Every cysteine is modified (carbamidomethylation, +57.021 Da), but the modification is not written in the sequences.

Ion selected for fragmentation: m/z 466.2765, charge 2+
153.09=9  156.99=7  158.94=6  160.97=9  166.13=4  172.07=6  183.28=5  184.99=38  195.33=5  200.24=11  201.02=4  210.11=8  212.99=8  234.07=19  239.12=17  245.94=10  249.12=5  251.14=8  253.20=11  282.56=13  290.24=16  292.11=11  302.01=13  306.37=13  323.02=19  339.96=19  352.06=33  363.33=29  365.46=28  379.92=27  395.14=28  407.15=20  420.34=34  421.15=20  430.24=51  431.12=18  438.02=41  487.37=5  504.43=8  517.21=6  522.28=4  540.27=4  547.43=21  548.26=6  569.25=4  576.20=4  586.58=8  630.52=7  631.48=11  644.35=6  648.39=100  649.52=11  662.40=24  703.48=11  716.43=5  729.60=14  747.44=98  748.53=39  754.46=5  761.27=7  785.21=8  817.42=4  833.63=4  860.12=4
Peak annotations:
- y2 +SK, 234.07
- y3 +E, 363.33
- y5 +AL, 547.43
- y6 +T, 648.39
- y7 +V, 747.44
- b2 +AL, 184.99
- b6, 569.25
- y5 isotope, 548.26
- y6 isotope, 649.52
- y7 isotope, 748.53
What it could be:
1. ALVTALESK [99%]
Theoretical neutral mass: 930.5386 Da
Error: -0.2 ppm
Explained intensity: 35%
Observed mass: 930.538 Da
Residues whose order the peaks leave open: A1-L2, A5-L6, S8-K9

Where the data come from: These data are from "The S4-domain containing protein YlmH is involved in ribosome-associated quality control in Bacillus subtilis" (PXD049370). The sample material stems from Bacillus subtilis subsp. subtilis str. 168. FLAG-tagged protein pulled down with anti-FLAG M2 beads from LB-grown cells, SDS-PAGE, in-gel trypsin digestion, C18 cleanup; Easy-nLC 1200, 50 cm C18 column, 60 min gradient, Q Exactive Plus, HCD, label-free. The digestion used trypsin. The spectra were recorded on Q Exactive Plus. Expect fragment mass errors of up to 0.5 m/z.